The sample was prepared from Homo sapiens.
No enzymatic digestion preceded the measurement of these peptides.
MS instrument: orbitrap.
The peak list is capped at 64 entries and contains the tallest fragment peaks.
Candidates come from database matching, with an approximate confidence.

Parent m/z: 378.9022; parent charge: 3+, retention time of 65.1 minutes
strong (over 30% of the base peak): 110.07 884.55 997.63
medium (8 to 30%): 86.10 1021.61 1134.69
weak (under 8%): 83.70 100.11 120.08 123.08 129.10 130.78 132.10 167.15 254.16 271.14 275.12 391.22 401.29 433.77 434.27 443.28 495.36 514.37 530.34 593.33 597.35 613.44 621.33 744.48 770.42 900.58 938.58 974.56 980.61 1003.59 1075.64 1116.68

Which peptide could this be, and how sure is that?
HPRMVILRL - near certain

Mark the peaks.
997.63: y8, 110.07: H immonium, 1134.69: precursor, 86.10: L/I immonium, 980.61: y8-NH3, 401.29: y3, 132.10: y1, 514.37: y4, 744.48: y6, 1003.59: b8, 621.33: b5, 254.16: int(PR), 900.58: y7, 593.33: a5, 391.22: b3, 597.35: int(PRMVI), 613.44: y5

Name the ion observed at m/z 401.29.
Peak at m/z 401.29, assigned y3: the last 3 residues (LRL), charge 1+.

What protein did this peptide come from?
Bcl-2-like protein 11 (BCL2L11, O43521), residues 178 to 186.

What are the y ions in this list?
y1, y3, y4, y5, y6, y7 and y8.